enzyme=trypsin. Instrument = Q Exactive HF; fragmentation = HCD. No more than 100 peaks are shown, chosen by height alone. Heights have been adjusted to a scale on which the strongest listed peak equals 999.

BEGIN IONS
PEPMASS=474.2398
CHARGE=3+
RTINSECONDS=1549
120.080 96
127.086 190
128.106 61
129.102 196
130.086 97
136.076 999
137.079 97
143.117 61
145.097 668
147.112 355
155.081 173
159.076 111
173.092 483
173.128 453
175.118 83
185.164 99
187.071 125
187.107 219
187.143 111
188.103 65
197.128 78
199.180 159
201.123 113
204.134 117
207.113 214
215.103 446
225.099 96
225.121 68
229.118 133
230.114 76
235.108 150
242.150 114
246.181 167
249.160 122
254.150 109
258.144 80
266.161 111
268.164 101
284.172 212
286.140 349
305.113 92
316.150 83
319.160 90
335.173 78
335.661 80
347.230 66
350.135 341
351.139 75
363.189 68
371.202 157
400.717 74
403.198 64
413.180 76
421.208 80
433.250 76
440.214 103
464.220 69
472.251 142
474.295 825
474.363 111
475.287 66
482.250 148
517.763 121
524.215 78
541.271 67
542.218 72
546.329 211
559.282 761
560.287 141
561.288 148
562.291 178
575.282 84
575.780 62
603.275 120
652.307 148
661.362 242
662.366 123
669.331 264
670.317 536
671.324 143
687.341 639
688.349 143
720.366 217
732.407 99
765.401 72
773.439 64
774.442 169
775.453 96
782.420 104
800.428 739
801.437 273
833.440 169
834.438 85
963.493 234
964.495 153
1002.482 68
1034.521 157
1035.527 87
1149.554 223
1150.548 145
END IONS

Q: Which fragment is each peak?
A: 147.11 y_1 | 284.17 y_2 | 371.20 y_3 | 472.25 y_4 | 559.28 y_5 | 687.34 y_6 | 800.43 y_7 | 400.72 y_7++ | 963.49 y_8 | 482.25 y_8++ | 1034.52 y_9 | 517.76 y_9++ | 1149.55 y_10 | 575.28 y_10++ | 173.09 b_2 | 129.10 y_1-H2O | 130.09 y_1-NH3 | 266.16 y_2-H2O | 541.27 y_5-H2O | 669.33 y_6-H2O | 670.32 y_6-NH3 | 335.17 y_6-H2O++ | 335.66 y_6-NH3++ | 782.42 y_7-H2O | 155.08 b_2-H2O | 254.15 b_3-H2O | 440.21 b_5-H2O | 603.28 b_6-H2O | 145.10 a_2 | 159.08 int(DA-CO) | 173.13 int(TV-CO) | 187.07 int(DA) | 187.11 int(VD-CO) | 201.12 int(TV) | 207.11 int(AY-CO) | 215.10 int(VD) | 225.10 int(SH) | 235.11 int(AY) | 242.15 int(LQ) | 286.14 int(VDA) | 316.15 int(TVD) | 350.14 int(DAY) | 413.18 int(STSH) | 136.08 imm(Y) | 137.08 imm(Y) isotope | 351.14 int(DAY) isotope | 560.29 y_5 isotope | 575.78 y_10++ isotope | 671.32 y_6-NH3 isotope | 688.35 y_6 isotope | 801.44 y_7 isotope | 964.50 y_8 isotope | 1035.53 y_9 isotope | 1150.55 y_10 isotope

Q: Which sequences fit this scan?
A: ATVDAYLQSTSHK, 99%

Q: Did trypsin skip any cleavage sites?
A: None present.

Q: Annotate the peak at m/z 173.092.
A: m/z 173.092 is identified as b_2, representing the first 2 residues (AT), charge 1+.